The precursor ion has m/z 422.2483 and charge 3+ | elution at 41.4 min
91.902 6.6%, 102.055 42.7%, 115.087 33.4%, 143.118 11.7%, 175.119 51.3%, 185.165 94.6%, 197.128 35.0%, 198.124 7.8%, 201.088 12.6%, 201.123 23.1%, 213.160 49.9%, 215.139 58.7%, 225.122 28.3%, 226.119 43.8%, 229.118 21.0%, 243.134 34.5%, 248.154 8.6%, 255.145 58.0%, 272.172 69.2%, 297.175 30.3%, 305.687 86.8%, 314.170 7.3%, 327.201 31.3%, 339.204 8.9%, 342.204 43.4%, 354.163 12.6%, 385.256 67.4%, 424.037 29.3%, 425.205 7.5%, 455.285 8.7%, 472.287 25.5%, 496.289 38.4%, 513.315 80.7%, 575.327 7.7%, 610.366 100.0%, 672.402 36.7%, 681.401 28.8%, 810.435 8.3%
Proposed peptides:
1. LVELEAPQLPR | almost certain, 98%
Molecular formula: C57H97N15O17
Calculated monoisotopic mass: 1263.7187 Da
Explained intensity: 82%
Measured neutral mass: 1263.723 Da
Ions assigned:
m/z 102.055: imm. E
m/z 175.119: y_1
m/z 185.165: a_2
m/z 198.124: PQ-CO internal
m/z 201.088: EA internal
m/z 201.123: VE-CO internal
m/z 213.160: b_2
m/z 215.139: EL-CO internal
m/z 225.122: EL-H2O internal
m/z 226.119: PQ internal
m/z 229.118: VE internal
m/z 243.134: EL internal
m/z 255.145: y_2-NH3
m/z 272.172: y_2
m/z 297.175: y_5-NH3^2
m/z 305.687: y_5^2
m/z 314.170: LEA internal
m/z 339.204: PQL internal
m/z 342.204: b_3
m/z 385.256: y_3
m/z 455.285: b_4
m/z 496.289: y_4-NH3
m/z 513.315: y_4
m/z 610.366: y_5
m/z 681.401: y_6
m/z 810.435: y_7

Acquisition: Digestion of the proteins employed trypsin. Spectra were acquired by HCD fragmentation; the instrument was Q Exactive HF.